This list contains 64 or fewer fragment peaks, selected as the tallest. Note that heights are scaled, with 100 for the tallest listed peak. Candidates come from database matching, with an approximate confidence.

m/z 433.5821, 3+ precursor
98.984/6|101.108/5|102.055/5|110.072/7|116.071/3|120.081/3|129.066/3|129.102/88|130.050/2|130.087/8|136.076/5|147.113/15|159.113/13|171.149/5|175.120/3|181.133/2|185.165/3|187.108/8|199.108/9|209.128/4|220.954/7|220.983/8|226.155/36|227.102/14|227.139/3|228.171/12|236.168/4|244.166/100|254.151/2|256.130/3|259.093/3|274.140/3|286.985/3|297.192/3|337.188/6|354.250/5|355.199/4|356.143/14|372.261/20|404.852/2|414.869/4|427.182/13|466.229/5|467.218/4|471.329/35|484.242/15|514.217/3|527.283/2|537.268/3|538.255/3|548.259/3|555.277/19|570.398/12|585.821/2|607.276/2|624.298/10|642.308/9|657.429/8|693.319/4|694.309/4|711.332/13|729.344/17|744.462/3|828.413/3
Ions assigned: none
Assignment: no reliable match
Precursor neutral mass: 1297.724 Da

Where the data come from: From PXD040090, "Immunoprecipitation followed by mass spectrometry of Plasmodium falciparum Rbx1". Origin (species): Plasmodium falciparum 3D7. Sample details: treatment: Myc-Trap immunoprecipitation; extract: anti-Myc immunoprecipitate eluate. Cleavage enzyme: trypsin. These are HCD spectra acquired on Q Exactive HF.